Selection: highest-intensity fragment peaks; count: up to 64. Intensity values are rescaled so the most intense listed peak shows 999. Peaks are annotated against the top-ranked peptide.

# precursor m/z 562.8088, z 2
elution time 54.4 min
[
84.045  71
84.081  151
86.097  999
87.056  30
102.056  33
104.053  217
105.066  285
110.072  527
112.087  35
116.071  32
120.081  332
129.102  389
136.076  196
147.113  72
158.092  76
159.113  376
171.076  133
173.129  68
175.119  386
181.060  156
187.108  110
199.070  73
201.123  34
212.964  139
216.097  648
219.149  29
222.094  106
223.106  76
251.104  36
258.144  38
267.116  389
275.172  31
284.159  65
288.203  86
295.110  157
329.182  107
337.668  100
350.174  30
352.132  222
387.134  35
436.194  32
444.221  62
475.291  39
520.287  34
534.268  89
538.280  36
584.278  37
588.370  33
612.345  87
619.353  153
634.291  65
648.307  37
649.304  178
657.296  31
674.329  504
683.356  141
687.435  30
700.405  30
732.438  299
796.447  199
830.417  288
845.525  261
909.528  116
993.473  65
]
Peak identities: 175.12 = y1, 584.28 = y4, 683.36 = y5, 796.45 = y6, 909.53 = y7, 216.10 = b2, 329.18 = b3, 158.09 = y1-NH3, 520.29 = y4-CH4SO, 619.35 = y5-CH4SO, 732.44 = y6-CH4SO, 845.53 = y7-CH4SO, 199.07 = b2-NH3, 84.05 = immonium Q-NH3, 86.10 = immonium L/I, 104.05 = immonium M, 112.09 = immonium R-NH3, 136.08 = immonium Y
Best match: SQILVM[Oxidation]YVR, high, 95%
Monoisotopic mass: 1123.6060 Da; Mass error: -2.6 ppm; Matched intensity: 41%; Bond coverage: 5 of 8; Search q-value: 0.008; From protein: Alpha-2-macroglobulin bait region domain-containing protein (DPMN_036569, A0A9D4MBR8); Position in protein: 547-555

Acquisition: The sample was sourced from Dreissena polymorpha. The peptides result from digestion with trypsin. The measurements were made on Q Exactive HF.